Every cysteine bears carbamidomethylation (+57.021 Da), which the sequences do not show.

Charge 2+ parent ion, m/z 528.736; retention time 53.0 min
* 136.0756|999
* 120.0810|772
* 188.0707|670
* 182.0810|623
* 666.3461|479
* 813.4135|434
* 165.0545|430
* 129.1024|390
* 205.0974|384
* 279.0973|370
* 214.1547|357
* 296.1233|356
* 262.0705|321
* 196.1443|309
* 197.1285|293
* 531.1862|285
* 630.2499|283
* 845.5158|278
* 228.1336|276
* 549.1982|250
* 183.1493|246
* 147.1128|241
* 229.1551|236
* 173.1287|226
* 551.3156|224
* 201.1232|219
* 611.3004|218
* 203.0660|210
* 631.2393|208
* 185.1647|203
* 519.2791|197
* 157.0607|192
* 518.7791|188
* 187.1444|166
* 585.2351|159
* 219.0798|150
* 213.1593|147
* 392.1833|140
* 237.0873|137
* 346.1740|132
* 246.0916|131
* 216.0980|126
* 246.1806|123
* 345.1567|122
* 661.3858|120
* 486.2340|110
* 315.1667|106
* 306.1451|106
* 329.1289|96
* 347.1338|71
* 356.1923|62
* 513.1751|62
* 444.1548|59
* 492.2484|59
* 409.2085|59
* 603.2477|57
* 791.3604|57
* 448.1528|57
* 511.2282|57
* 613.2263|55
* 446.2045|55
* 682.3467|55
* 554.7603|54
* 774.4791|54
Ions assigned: Imm-Y (136.0756) | y1 (182.0810) | b2 (203.0660) | y2-NH3 (279.0973) | y2 (296.1233) | int(NTV) (315.1667) | y3-NH3 (392.1833) | y3 (409.2085) | int(MNTV) (446.2045) | b4 (448.1528) | b5-H2O (531.1862) | b5 (549.1982) | b6-H2O (630.2499) | b6-NH3 (631.2393)
Peptide candidates:
1. SDMNTVLNY | 0.99
Elemental formula: C44H69N11O17S | Calculated monoisotopic mass: 1055.4594 Da | Backbone bonds with an ion: 6 of 8 | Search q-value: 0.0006 | Protein: Acetyl-CoA carboxylase 1 (Acaca, Q5SWU9) | Protein's organism: Mus musculus | Peptide ends: one end was not made by the enzyme

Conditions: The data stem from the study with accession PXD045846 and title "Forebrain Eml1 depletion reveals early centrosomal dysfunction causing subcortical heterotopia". Material from Mus musculus was analysed. The sample: strain: Neuro2A; material: cells; genotype: BioID-EML1 wild type; treatment: biotin; dose: 0.05 mM; extract: streptavidin pull-down of biotinylated proteins. Peptides were produced with trypsin as the protease. MS/MS on Q Exactive, fragmentation by HCD.